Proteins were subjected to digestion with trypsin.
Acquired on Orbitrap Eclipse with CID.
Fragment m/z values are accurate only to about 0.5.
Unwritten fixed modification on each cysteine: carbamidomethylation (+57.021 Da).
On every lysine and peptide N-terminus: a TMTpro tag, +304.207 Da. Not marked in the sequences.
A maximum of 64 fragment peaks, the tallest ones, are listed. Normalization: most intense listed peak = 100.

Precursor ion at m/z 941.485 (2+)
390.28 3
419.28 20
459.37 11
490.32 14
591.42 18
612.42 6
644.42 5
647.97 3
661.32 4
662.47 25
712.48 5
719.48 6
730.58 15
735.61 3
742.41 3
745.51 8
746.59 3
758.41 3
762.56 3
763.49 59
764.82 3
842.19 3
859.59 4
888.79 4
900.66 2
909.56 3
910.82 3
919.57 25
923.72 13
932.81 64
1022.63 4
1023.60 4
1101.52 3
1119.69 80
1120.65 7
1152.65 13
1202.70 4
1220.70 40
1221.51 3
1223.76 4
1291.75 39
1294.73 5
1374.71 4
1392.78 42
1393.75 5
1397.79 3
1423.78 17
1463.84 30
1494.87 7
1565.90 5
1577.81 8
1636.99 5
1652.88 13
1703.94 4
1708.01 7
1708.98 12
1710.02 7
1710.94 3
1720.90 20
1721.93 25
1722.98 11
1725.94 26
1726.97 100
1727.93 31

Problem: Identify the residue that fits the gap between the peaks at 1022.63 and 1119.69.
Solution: The two peaks differ by 97.06; this matches proline (P), residue mass 97.05.

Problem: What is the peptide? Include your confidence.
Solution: NATATPYEAAEAAAAR (99%)

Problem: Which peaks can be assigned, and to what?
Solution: b(1) at 419.28, y(5) at 459.37, b(2) at 490.32, b(3) at 591.42, b(4)-H2O at 644.42, b(4) at 662.47, y(8)-H2O at 712.48, y(8) at 730.58, a(5) at 735.61, b(5)-H2O at 745.51, b(5) at 763.49, y(9) at 859.59, prec-H2O^2 at 932.81, y(10) at 1022.63, b(7) at 1023.60, y(11)-H2O at 1101.52, y(11) at 1119.69, y(11) 13C at 1120.65, b(8) at 1152.65, y(12)-H2O at 1202.70, y(12) at 1220.70, y(12) 13C at 1221.51, b(9) at 1223.76, y(13) at 1291.75, b(10) at 1294.73, y(14)-H2O at 1374.71, y(14) at 1392.78, y(14) 13C at 1393.75, b(11) at 1423.78, y(15) at 1463.84, b(12) at 1494.87, b(13) at 1565.90, b(14) at 1636.99, b(15) at 1708.01

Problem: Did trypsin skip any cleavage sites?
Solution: The peptide contains none.